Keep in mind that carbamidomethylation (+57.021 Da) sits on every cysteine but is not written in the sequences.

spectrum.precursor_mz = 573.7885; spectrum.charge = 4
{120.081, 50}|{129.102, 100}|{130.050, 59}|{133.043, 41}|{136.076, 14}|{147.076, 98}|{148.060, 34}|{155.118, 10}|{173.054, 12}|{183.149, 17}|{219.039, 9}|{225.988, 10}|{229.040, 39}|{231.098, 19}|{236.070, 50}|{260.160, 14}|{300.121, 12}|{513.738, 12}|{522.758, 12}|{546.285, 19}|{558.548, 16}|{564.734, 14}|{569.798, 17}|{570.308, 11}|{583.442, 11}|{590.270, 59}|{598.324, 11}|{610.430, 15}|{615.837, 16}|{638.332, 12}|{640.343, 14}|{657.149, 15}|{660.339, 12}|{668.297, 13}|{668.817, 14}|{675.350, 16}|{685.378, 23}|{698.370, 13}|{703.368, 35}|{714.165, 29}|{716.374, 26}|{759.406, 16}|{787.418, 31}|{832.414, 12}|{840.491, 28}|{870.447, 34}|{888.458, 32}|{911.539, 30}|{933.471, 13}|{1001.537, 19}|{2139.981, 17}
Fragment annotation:
y1-H2O: 130.050
y1: 148.060
y2-H2O: 231.098
b10-H2O^2: 522.758
y5: 546.285
b6: 590.270
y11^2: 615.837
b7: 703.368
b8: 832.414
b9: 933.471
Rank 1: KTESSGIETEPTVHHLPLSTE, probability 0.90
Modifications: none
Formula: C98H158N26O37
Bonds covered: 7 of 20
Organism: Homo sapiens
Measured neutral mass: 2291.125 Da
Residues whose order the peaks leave open: K1-G6, P11-L16, P17-T20

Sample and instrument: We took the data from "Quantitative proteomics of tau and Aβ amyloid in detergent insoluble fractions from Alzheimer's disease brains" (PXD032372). Sample origin: Homo sapiens. Protein cleavage by Lys-N. Fragmentation was carried out by HCD, with Orbitrap Eclipse as the instrument.